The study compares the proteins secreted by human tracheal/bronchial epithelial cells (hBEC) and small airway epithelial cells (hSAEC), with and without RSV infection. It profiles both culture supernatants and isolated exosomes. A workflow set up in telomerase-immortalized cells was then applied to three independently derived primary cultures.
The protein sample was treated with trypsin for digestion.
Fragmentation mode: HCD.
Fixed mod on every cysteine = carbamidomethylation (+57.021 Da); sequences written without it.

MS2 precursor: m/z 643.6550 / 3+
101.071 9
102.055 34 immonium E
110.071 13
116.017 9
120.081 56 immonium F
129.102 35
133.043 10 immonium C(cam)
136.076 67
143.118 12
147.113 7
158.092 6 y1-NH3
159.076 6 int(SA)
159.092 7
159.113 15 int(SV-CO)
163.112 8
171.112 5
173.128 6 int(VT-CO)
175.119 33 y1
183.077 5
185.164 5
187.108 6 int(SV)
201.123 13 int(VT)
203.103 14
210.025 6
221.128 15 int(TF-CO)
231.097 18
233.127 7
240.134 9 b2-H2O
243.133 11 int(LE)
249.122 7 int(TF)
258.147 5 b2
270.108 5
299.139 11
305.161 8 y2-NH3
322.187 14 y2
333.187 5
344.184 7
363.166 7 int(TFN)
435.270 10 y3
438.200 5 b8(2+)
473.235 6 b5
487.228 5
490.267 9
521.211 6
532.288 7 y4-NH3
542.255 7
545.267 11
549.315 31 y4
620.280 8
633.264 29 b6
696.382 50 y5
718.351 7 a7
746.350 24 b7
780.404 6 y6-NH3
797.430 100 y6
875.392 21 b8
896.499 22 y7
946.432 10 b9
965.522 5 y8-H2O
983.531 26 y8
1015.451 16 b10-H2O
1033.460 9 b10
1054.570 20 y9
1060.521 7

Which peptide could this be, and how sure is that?
KESAGCLEASVTFNLFR
Confidence in the match: near certain, 99%
Other contenders: nothing close

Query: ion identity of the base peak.
The peak at m/z 797.430 is the ion y6, which here means the last 6 residues (TFNLFR), charge 1+.

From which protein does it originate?
Interferon lambda-1 (IFNL1, Q8IU54), residues 159 to 175.

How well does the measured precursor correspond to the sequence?
Computed m/z 643.6560, giving -1.6 ppm error.